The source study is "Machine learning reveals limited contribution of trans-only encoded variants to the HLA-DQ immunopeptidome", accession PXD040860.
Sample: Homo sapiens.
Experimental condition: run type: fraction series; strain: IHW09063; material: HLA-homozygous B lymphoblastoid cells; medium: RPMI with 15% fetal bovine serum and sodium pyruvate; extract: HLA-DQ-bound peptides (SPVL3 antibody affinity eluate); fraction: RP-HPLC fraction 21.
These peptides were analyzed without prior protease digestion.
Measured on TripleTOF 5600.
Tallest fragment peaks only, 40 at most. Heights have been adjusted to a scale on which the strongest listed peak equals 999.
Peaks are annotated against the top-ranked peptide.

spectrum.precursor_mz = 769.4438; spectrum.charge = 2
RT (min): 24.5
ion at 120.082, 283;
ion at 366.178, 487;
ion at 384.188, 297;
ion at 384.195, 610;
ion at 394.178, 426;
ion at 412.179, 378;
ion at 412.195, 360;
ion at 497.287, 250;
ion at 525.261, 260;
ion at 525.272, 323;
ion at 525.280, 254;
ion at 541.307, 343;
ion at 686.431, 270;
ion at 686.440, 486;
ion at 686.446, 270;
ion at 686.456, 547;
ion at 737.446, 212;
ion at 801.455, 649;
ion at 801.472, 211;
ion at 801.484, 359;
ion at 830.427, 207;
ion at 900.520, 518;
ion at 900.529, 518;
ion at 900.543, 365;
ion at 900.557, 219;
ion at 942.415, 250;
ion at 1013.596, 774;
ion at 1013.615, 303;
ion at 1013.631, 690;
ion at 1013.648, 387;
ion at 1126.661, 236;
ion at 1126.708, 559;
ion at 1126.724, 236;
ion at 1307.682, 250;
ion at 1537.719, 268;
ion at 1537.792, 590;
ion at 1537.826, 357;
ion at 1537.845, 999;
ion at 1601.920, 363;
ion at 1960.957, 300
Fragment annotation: 801.455 (y7+); 1126.708 (y10+); 900.529 (y8+); 394.178 (b4-H2O+); 412.179 (b4+); 541.307 (y5-NH3+); 525.272 (b5+); 1013.615 (y9+); 384.188 (a4+); 686.431 (y6+); 1307.682 (b12+); 737.446 (b7+)
Shortlist:
1) (-17.03)-QNSVIIVDKNGRLV, probability 90%
Theoretical neutral mass: 1536.8624 Da
Precursor error: +6.9 ppm
Backbone bonds with an ion: 6 of 13
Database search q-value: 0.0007
Taxon: Homo sapiens